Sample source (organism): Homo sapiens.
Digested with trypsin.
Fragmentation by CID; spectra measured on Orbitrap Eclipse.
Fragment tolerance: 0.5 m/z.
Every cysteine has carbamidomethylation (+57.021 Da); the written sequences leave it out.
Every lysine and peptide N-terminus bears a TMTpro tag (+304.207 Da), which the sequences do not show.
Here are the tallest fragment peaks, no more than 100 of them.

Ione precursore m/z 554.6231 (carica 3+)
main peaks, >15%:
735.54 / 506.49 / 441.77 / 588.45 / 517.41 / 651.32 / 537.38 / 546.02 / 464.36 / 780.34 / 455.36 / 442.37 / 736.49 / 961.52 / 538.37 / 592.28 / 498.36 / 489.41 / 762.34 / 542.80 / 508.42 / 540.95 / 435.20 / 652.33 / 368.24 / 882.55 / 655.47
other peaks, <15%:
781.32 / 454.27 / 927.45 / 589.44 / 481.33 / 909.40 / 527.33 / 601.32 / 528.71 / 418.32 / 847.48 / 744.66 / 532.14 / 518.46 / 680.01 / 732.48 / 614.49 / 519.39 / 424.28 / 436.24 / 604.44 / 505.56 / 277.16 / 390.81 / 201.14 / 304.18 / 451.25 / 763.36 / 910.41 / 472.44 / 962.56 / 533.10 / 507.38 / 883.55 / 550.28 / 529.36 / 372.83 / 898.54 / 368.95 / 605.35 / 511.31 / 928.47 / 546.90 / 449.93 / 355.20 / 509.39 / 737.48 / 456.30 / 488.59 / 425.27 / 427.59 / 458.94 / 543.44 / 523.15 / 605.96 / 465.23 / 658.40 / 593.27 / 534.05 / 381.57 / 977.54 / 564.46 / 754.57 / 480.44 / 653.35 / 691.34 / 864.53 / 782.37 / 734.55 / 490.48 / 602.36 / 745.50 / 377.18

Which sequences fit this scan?
VLAFFETDMER
How sure: 99%

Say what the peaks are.
304.18 (y2) | 390.81 (y6 2+) | 435.20 (y3) | 441.77 (b5 2+) | 464.36 (y7 2+) | 489.41 (a2) | 506.49 (b6 2+) | 517.41 (b2) | 518.46 (b2 13C) | 550.28 (y4) | 588.45 (b3) | 589.44 (b3 13C) | 614.49 (b8 2+) | 651.32 (y5) | 652.33 (y5 13C) | 680.01 (b9 2+) | 735.54 (b4) | 736.49 (b4 13C) | 744.66 (b10 2+) | 762.34 (y6-H2O) | 780.34 (y6) | 781.32 (y6 13C) | 864.53 (b5-H2O) | 882.55 (b5) | 883.55 (b5 13C) | 909.40 (y7-H2O) | 927.45 (y7) | 928.47 (y7 13C)

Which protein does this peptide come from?
KIF-binding protein (KIFBP, Q96EK5), residues 432 to 442.

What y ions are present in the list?
y2, y3, y4, y5, y6 and y7.